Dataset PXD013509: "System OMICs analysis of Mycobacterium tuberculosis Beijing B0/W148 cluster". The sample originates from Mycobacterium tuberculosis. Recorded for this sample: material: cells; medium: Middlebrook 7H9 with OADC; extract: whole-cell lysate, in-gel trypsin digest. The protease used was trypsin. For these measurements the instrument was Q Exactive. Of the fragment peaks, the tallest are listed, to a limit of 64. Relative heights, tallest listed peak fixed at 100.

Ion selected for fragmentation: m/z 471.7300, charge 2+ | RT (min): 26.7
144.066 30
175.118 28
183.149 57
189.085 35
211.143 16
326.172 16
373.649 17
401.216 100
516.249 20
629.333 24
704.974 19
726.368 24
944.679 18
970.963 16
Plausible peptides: {"DTPLDPER": "almost certain, 99%"}
Mods: none
Chemical formula: C39H63N11O16
Precursor error: +0.0 ppm
Share of listed intensity explained: 76%
Cleavages seen: 5 of 7
Taxon: Mycobacterium tuberculosis
Residues whose order the peaks leave open: D1-T2, P6-E7
Labelled peaks: y3+ (401.216) | internal PL-CO (183.149) | a2+ (189.085) | y1+ (175.118) | y5+ (629.333) | y6+ (726.368) | y4+ (516.249) | internal PLD (326.172) | internal PL (211.143)